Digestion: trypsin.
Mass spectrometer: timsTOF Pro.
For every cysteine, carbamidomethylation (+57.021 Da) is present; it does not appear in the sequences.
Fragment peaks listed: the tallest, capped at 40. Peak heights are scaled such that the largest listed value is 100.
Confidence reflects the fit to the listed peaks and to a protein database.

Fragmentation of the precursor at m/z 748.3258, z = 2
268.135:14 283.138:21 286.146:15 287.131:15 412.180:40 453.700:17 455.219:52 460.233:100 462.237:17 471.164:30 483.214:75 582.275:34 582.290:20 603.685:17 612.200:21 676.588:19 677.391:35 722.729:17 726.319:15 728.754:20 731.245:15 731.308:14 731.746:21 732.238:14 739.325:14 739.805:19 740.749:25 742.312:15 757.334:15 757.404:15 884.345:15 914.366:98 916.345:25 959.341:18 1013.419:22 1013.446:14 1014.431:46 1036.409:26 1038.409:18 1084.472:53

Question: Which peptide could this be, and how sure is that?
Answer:
* PANEAVCYMPESK - 99%

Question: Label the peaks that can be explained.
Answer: [(460.233, "y4"), (914.366, "y7"), (1013.446, "y8"), (1084.472, "y9"), (283.138, "b3"), (412.180, "b4"), (483.214, "b5"), (582.290, "b6"), (742.312, "b7"), (1036.409, "b9"), (455.219, "a5"), (739.325, "precursor-H2O^2+"), (739.805, "precursor-NH3^2+")]

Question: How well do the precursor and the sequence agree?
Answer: The theoretical m/z is 748.3314, which gives an error of -7.5 ppm.

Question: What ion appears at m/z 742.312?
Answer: m/z 742.312 is labelled b7, which refers to the first 7 residues (PANEAVC), charge 1+.